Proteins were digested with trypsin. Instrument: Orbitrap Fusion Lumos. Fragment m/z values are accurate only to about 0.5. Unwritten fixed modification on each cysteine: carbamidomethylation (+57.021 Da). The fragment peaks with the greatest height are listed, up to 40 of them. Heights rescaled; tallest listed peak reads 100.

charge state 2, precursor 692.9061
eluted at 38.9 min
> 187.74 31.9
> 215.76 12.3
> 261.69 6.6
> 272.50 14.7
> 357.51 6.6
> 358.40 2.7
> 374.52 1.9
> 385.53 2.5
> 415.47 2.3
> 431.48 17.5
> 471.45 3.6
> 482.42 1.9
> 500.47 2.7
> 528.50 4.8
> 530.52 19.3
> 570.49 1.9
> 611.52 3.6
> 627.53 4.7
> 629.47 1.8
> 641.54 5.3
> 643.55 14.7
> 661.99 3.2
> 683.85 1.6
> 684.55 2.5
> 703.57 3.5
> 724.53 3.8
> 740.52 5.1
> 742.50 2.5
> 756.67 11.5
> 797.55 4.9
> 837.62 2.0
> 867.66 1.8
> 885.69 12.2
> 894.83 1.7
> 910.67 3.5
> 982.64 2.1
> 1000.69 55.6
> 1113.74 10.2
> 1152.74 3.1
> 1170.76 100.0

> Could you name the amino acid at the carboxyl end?
K, lysine.

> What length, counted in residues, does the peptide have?
13 residues long.

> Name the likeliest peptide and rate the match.
TLGIDELIVAVNK (near certain)

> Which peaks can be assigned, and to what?
431.48 = y4 | 530.52 = y5 | 643.55 = y6 | 756.67 = y7 | 885.69 = y8 | 1000.69 = y9 | 1113.74 = y10 | 1170.76 = y11 | 385.53 = b4 | 500.47 = b5 | 629.47 = b6 | 742.50 = b7 | 867.66 = y8-H2O | 982.64 = y9-H2O | 1152.74 = y11-H2O | 482.42 = b5-H2O | 611.52 = b6-H2O | 724.53 = b7-H2O | 837.62 = b8-H2O | 357.51 = a4

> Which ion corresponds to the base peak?
The annotation at m/z 1170.76 is y11, which stands for the last 11 residues (GIDELIVAVNK), charge 1+.

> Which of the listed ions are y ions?
y4, y5, y6, y7, y8, y9, y10 and y11.